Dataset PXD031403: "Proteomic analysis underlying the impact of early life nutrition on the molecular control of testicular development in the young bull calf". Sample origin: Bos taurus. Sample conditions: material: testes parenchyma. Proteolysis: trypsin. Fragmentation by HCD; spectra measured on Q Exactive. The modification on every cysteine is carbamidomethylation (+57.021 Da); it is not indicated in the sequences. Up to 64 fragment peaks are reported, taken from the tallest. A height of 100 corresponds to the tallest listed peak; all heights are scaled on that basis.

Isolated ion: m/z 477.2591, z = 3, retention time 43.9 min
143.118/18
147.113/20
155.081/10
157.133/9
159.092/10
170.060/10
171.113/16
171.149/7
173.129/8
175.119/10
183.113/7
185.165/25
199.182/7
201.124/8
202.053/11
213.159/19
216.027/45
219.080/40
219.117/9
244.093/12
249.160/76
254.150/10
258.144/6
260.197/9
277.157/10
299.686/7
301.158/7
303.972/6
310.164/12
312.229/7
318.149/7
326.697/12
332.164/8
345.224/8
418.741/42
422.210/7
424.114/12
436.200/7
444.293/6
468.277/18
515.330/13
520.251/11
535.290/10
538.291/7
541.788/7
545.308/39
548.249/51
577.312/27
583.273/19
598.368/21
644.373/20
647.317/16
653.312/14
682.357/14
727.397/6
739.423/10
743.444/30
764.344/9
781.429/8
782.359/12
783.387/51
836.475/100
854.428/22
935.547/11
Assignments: [(175.119, "y1"), (345.224, "y3"), (444.293, "y4"), (515.330, "y5"), (326.697, "y6²⁺"), (739.423, "y7"), (836.475, "y8"), (418.741, "y8²⁺"), (935.547, "y9"), (468.277, "y9²⁺"), (541.788, "y10²⁺"), (577.312, "y11²⁺"), (277.157, "b2"), (249.160, "a2"), (318.149, "internal AM(+15.99)V"), (332.164, "internal LAM(+15.99)")]
Candidates, best first:
  YLAM(+15.99)VPSHAVVAR [very high, 99%]
Mods: oxidation on M4 | Monoisotopic mass: 1428.7548 Da | Protein's organism: Bos taurus | Precursor neutral mass: 1428.755 Da | Specificity: one end was not made by the enzyme